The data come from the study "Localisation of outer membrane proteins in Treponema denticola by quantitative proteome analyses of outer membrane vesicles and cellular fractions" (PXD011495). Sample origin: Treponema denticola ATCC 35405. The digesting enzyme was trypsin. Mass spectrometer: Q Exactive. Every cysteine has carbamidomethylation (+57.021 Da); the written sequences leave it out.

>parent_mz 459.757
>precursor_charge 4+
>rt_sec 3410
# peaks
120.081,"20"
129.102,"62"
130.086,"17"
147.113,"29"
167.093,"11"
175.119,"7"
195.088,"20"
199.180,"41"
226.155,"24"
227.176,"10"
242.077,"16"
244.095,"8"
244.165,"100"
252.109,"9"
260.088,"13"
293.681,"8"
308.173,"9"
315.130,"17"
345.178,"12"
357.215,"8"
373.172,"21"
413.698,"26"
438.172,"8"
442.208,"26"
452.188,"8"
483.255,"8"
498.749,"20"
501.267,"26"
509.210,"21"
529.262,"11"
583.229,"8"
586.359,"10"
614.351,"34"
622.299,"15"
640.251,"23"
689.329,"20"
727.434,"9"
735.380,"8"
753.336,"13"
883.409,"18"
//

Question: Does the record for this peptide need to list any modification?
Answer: No, there is none to report.

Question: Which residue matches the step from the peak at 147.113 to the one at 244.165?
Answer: The gap comes to 97.052. The residue that fits is proline (P), residue mass 97.053.

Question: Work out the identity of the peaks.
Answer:
147.113,y(1)+ +K
244.165,y(2)+ +P
689.329,y(6)+
413.698,y(7)++ +H
883.409,y(8)+ +G
442.208,y(8)++
498.749,y(9)++ +L
357.215,b(3)+ +LKD
501.267,b(5)+ +SG
614.351,b(6)+ +L
727.434,b(7)+ +I
129.102,y(1)-H2O+
130.086,y(1)-NH3+
226.155,y(2)-H2O+
483.255,b(5)-H2O+
586.359,a(6)+
167.093,GH-CO internal
195.088,GH internal
199.180,LI-CO internal
227.176,LI internal
242.077,DSG-H2O internal
244.095,NE internal
252.109,HN internal
260.088,DSG internal
308.173,LGH internal
315.130,NEA internal
373.172,DSGL internal
438.172,GHNE internal
452.188,HNEA internal

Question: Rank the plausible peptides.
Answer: LKDSGLIILGHNEAMPK
Est. probability: 99%
Other candidates: none

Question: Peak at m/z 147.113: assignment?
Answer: You are looking at y(1)+ at m/z 147.113, which corresponds to the last residue (K), charge 1+.

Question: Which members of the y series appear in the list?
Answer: y1, y2, y6, y7, y8 and y9.